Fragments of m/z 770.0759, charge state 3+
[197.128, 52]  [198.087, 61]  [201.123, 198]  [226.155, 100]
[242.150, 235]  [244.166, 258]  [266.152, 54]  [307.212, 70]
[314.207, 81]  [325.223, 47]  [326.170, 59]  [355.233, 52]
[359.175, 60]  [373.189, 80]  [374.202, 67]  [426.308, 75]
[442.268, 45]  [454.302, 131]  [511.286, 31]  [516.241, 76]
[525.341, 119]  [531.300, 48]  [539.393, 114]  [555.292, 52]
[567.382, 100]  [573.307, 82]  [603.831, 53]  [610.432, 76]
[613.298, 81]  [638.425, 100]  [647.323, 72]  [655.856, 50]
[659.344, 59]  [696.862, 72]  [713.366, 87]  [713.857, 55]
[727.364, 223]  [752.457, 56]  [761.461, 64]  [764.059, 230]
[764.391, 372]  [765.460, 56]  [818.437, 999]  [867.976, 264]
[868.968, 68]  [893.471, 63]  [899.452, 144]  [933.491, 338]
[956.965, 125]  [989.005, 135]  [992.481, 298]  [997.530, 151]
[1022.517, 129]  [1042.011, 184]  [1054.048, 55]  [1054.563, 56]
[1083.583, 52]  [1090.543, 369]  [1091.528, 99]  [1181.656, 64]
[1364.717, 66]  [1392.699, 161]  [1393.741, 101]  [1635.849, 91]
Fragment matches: 244.166 y2 +PK; 1181.656 y11; 655.856 y12 2+ +E; 713.366 y13 2+ +D; 1635.849 y15 +PL; 818.437 y15 2+; 867.976 y16 2+ +V; 933.491 y17 2+ +M; 1054.048 y19 2+ +LQ; 201.123 b2 +SL; 314.207 b3 +L; 442.268 b4 +Q; 573.307 b5 +M; 997.530 b9; 226.155 y2-H2O; 325.223 y3-H2O; 989.005 y18-NH3 2+; 555.292 b5-H2O; 326.170 int(PLD); 355.233 int(LLQ); 359.175 int(QMV); 373.189 int(LQM)
Potential peptides:
#1 SLLQMVPLDEGASERPLQVPK selected as M+1 [90%]
Modifications: none
Protein match: Inositol polyphosphate 5-phosphatase OCRL (OCRL, Q01968)
Residues: 716-736
Species: Homo sapiens
Order not shown by the fragments: S1-L2, P7-L8, G11-V19, P20-K21

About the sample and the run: The sample under study is from Homo sapiens. Experimental condition: material: cell lysate tryptic digest; method: 1D RP UHPLC-MS/MS, 600 min gradient. Enzyme used for proteolysis: trypsin. Ions fragmented via HCD.